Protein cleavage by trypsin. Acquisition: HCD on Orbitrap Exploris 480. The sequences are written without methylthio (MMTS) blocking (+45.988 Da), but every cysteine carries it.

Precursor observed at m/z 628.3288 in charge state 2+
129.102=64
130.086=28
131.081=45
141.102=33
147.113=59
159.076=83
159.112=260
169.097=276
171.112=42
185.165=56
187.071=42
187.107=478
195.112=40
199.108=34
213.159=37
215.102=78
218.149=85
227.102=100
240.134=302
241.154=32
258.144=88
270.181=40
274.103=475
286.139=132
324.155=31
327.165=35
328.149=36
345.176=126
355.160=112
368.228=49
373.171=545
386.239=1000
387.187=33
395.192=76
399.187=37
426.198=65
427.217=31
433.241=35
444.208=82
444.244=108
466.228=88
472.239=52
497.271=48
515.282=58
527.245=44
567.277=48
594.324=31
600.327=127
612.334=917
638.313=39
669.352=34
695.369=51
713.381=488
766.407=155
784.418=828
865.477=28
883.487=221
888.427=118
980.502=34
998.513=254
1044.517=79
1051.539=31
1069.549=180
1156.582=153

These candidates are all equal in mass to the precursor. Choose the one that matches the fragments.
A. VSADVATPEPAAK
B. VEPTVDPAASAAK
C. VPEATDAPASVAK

Answer: A
Looking at matched b and y ions, we get 15 for A, 4 for B and 3 for C.

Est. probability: 99%
Labelled peaks: {"y1-H2O": 129.102, "y1-NH3": 130.086, "SA-CO internal": 131.081, "y1": 147.113, "SA internal": 159.076, "a2": 159.112, "b2-H2O": 169.097, "VA internal": 171.112, "AD internal": 187.071, "b2": 187.107, "TP internal": 199.108, "DV internal": 215.102, "y2": 218.149, "PE internal": 227.102, "b3-H2O": 240.134, "b3": 258.144, "SAD internal": 274.103, "ADV internal": 286.139, "PEP internal": 324.155, "TPE internal": 328.149, "a4": 345.176, "b4-H2O": 355.160, "y4-H2O": 368.228, "b4": 373.171, "y4": 386.239, "DVAT internal": 387.187, "PEPA internal": 395.192, "ATPE internal": 399.187, "y9-H2O^2": 433.241, "a5": 444.244, "PEPAA internal": 466.228, "b5": 472.239, "y5-H2O": 497.271, "y5": 515.282, "y6-H2O": 594.324, "y6": 612.334, "y7-H2O": 695.369, "y7": 713.381, "y8-H2O": 766.407, "y8": 784.418, "y9-H2O": 865.477, "y9": 883.487, "y10-H2O": 980.502, "y10": 998.513, "y11-H2O": 1051.539, "y11": 1069.549, "y12": 1156.582}